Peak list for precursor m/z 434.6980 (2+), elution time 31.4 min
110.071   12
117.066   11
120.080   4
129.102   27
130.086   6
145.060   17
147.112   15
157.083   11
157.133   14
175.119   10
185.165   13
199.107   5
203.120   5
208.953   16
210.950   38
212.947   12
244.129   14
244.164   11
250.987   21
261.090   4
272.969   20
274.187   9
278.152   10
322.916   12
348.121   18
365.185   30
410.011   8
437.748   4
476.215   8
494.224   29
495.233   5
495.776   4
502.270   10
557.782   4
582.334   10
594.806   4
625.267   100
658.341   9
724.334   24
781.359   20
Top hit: SGVMESMK, probability 0.99
Modified residues: none | Mass error: -1.8 ppm | Share of listed intensity explained: 55% | Cleavages seen: 7 of 7 | From protein: Protein GPR107 (GPR107, Q5VW38) | Position in protein: 573-580 | Species: Homo sapiens | Neutral mass: 867.381 Da
Labelled peaks: 117.066 is a2; 129.102 is y1-H2O; 130.086 is y1-NH3; 145.060 is b2; 147.112 is y1; 244.129 is b3; 261.090 is internal ME; 278.152 is y2; 348.121 is internal MES; 365.185 is y3; 476.215 is y4-H2O; 494.224 is y4; 625.267 is y5; 724.334 is y6; 781.359 is y7

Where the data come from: Sampled organism(s): Homo sapiens. Fragmented using HCD.